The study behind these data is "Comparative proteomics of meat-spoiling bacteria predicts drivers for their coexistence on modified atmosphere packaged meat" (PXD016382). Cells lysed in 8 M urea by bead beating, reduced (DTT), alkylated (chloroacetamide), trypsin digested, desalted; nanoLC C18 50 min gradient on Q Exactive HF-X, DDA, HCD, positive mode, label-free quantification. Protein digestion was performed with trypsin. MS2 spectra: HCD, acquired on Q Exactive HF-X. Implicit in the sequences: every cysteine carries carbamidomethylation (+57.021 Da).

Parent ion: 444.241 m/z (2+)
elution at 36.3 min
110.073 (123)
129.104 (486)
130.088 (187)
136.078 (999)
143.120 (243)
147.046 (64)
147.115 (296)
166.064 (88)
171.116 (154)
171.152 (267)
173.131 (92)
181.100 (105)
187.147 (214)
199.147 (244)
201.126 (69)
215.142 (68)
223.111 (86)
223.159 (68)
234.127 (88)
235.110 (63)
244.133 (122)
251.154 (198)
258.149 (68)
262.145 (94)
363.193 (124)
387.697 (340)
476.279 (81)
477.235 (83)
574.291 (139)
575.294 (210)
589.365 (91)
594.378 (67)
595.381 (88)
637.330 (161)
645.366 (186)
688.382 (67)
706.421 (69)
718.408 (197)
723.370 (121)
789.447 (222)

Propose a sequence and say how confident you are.
LHDFLDK
Confidence: highly likely, 95%

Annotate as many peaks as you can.
ion	m/z
y6^2	387.697
y1	147.115
b2	251.154
y1-NH3	130.088
y5	637.330
imm H	110.073
y2-H2O	244.133
a2	223.159

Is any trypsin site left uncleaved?
Missed sites: 0.

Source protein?
ATPase involved in DNA repair (MX635_02525, A0AAW8R6K5, Carnobacterium divergens), residues 3 to 9.